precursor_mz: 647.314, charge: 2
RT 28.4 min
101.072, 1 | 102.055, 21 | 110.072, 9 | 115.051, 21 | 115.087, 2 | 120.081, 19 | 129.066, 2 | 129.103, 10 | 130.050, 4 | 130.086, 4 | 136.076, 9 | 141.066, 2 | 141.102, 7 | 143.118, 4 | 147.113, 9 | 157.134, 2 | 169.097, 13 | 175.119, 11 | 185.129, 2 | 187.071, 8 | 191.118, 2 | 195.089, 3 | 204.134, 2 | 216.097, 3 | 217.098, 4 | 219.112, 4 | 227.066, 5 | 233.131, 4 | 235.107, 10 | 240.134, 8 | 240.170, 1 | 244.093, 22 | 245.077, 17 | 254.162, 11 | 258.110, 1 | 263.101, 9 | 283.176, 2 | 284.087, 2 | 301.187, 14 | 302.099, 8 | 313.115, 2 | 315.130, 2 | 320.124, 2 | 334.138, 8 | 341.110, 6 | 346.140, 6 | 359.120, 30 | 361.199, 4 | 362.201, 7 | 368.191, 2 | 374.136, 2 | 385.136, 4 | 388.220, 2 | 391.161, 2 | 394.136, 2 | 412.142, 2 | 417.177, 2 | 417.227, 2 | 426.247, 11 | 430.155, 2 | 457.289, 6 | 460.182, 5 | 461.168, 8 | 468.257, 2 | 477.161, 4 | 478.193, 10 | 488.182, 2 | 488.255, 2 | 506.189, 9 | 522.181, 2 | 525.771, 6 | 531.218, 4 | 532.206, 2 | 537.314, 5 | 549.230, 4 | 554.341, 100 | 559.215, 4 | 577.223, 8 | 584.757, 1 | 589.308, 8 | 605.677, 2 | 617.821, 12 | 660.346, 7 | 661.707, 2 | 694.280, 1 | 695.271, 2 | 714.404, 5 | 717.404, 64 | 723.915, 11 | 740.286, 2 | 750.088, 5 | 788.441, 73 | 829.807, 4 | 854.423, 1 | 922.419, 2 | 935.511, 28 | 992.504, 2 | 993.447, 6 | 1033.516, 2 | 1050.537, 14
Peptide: GGEDFAYPRPGK [99%]
PTMs: none; Formula: C58H84N16O18; Theoretical neutral mass: 1292.6149 Da; Explained intensity: 73%; Backbone bonds with an ion: 10 of 11; From protein: Peptidase, S9B (Dipeptidyl peptidase IV) subfamily (MXAN_6038, Q1CZK0); Species: Myxococcus xanthus
Fragment annotation: 147.113: y1; 204.134: y2; 301.187: y3; 457.289: y4; 554.341: y5; 717.404: y6; 788.441: y7; 935.511: y8; 468.257: y8++; 1050.537: y9; 525.771: y9++; 115.051: b2; 244.093: b3; 359.120: b4; 506.189: b5; 577.223: b6; 740.286: b7; 993.447: b9; 129.103: y1-H2O; 130.086: y1-NH3; 283.176: y3-H2O; 537.314: y5-NH3; 1033.516: y9-NH3; 341.110: b4-H2O; 488.182: b5-H2O; 559.215: b6-H2O; 216.097: a3; 478.193: a5; 549.230: a6; 187.071: int. GE; 191.118: int. FA-CO; 219.112: int. FA; 227.066: int. ED-H2O; 235.107: int. AY; 245.077: int. ED; 254.162: int. PR; 263.101: int. DF; 284.087: int. GED-H2O; 302.099: int. GED; 334.138: int. DFA; 417.227: int. YPR; 102.055: E immonium; 120.081: F immonium; 136.076: Y immonium

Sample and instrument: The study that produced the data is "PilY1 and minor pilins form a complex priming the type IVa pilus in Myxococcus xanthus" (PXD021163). The material is from Myxococcus xanthus DK 1622. Experimental condition: strain: DK1622 derivative. Proteolytic enzyme: trypsin. Instrument: Q Exactive.